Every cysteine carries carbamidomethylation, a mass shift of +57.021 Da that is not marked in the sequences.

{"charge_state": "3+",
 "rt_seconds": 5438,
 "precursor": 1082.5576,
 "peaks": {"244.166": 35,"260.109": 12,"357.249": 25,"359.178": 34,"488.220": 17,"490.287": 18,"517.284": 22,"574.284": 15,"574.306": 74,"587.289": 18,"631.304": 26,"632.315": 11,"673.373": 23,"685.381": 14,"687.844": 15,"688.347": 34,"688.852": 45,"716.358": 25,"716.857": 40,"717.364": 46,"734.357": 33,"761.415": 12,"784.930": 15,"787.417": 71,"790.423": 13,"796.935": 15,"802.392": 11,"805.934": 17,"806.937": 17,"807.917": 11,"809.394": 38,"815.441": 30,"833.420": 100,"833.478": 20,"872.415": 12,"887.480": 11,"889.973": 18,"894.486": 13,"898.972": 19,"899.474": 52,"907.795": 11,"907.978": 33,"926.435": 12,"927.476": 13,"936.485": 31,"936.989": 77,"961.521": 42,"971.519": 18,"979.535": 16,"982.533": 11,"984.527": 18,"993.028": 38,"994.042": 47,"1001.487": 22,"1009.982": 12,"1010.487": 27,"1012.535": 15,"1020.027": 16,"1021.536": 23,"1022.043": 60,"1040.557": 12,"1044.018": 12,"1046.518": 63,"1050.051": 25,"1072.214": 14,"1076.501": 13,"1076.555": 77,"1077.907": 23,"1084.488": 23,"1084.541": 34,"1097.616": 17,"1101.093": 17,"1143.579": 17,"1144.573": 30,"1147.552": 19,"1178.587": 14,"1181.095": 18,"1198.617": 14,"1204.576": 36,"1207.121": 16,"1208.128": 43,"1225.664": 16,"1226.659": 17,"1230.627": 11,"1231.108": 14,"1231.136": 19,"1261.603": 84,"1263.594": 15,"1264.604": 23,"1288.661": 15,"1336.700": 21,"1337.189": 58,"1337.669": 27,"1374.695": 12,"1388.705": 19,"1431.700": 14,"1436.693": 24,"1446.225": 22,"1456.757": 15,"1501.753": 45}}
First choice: VCVLDFVKPTPIGTTWGLGGTCVNVGCIPK (0.99)
Mods: only the fixed ones
Molecular formula: C145H233N37O41S3
Matched intensity: 55%
Neutral mass: 3244.651 Da
Order not shown by the fragments: V1-C2, L4-D5, P9-T10, P11-I12, G13-T15, C22-V23, P29-K30
Fragment assignments:
* 244.166 = y_2+
* 357.249 = y_3+
* 517.284 = y_4+
* 574.306 = y_5+
* 673.373 = y_6+
* 787.417 = y_7+
* 1046.518 = y_9+
* 1147.552 = y_10+
* 574.284 = y_10++
* 1204.576 = y_11+
* 1261.603 = y_12+
* 631.304 = y_12++
* 1374.695 = y_13+
* 687.844 = y_13++
* 1431.700 = y_14+
* 716.358 = y_14++
* 809.394 = y_15++
* 1044.018 = y_20++
* 1207.121 = y_23++
* 260.109 = b_2+
* 359.178 = b_3+
* 587.289 = b_5+
* 734.357 = b_6+
* 833.420 = b_7+
* 961.521 = b_8+
* 685.381 = b_12++
* 907.978 = b_16++
* 936.485 = b_17++
* 993.028 = b_18++
* 1021.536 = b_19++
* 1050.051 = b_20++
* 1336.700 = b_25++
* 1501.753 = b_28++
* 1198.617 = y_23-NH3++
* 1040.557 = b_9-H2O+
* 805.934 = b_15-H2O++
* 898.972 = b_16-H2O++
* 899.474 = b_16-NH3++
* 927.476 = b_17-H2O++
* 984.527 = b_18-NH3++
* 1012.535 = b_19-H2O++
* 1436.693 = b_27-NH3++
* 1076.555 = p-H2O+++
* 488.220 = internal CVLD
* 716.857 = y_14++ M+1
* 717.364 = y_14++ M+2
Likely also present: TVVIYGHLDVQPAQVSDGWDTEPFVLTEK, 3+, precursor 1081.88. Ions: y_4+ 490.287, y_7+ 833.478, y_10+ 1178.587, b_11+ 1225.664

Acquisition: Biological source: Adineta vaga. Conditions of this sample: material: whole animal soluble protein extract. The digestion used trypsin. Acquisition was done on timsTOF Pro.